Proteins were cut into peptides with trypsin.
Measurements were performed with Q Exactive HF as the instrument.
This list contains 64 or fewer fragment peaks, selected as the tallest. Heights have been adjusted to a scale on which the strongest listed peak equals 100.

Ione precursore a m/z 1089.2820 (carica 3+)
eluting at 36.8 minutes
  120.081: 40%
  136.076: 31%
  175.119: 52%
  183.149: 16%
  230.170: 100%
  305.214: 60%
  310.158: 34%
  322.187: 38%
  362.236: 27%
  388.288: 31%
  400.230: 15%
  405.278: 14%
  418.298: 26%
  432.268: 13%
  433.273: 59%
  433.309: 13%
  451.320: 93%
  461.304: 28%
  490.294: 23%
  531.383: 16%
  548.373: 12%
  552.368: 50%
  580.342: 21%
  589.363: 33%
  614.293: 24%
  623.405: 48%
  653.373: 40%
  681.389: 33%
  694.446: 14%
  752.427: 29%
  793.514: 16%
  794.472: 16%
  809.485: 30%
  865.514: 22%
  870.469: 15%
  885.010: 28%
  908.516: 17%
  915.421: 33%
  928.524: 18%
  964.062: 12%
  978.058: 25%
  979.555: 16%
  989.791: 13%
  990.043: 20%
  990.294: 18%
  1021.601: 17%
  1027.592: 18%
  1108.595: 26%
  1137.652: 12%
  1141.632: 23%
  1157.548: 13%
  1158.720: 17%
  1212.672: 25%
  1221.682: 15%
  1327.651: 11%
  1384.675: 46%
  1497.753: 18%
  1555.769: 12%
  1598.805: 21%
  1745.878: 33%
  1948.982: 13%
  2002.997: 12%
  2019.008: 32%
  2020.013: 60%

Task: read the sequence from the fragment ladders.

Precursor m/z = 1089.2820, charge = 3+, neutral mass = 3264.824 Da.

We read the y series from the C-terminus, starting from water plus a proton (19.018):
y1 451.320: +432.302 = K(+304.21)
y2 552.368: +101.048 = T
y3 623.405: +71.037 = A
y4 809.485: +186.080 = W
y 1141.632: +332.147 = residues left unassigned
y 1212.672: +71.040 = A
End of the y ladder to MH+: 2053.16 = residues left unassigned

Start at 1.007 (a proton) and follow the b series from the N-terminus:
b1 362.236: +361.229 = G with the terminal +304.21
b2 461.304: +99.068 = V
b3 589.363: +128.059 = Q
b4 752.427: +163.064 = Y
b5 865.514: +113.087 = L/I
b6 979.555: +114.041 = N
b7 1108.595: +129.040 = E
b8 1221.682: +113.087 = L/I

b 1221.682 plus y 1212.672 differs from the neutral mass plus two protons by 832.48 = residues left unassigned

Partial sequence: [TMTpro]-GVQYLNEL{832.48}A{332.147}WATK[TMTpro]. Mass does not tell L from I, so L stands for either.

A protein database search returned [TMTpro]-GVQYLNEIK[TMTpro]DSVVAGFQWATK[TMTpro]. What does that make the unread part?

Gap 832.48 -> K[TMTpro]DSVV (832.498)
Gap 332.147 -> GFQ (332.148)
The peptide's calculated mass is 3264.833 Da.

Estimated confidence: almost certain, 99%
Ion assignments: 120.081 [immonium F], 136.076 [immonium Y], 305.214 [tag ion], 362.236 [b1], 433.309 [a2], 451.320 [y1], 461.304 [b2], 552.368 [y2], 589.363 [b3], 623.405 [y3], 752.427 [b4], 809.485 [y4], 865.514 [b5], 885.010 [b10++], 928.524 [b11++], 978.058 [b12++], 979.555 [b6], 1027.592 [b13++], 1108.595 [b7], 1141.632 [y7], 1212.672 [y8], 1221.682 [b8]
Probable co-eluting peptide: [TMTpro]-QFTIGGLLEATEYEFR, charge 2, m/z 1089.57; its peaks: 175.119 [y1], 322.187 [y2], 580.342 [b2], 614.293 [y4], 681.389 [b3], 794.472 [b4], 908.516 [b6], 915.421 [y7], 1021.601 [b7], 1157.548 [y9], 1327.651 [y11], 1384.675 [y12], 1497.753 [y13], 1598.805 [y14], 1745.878 [y15]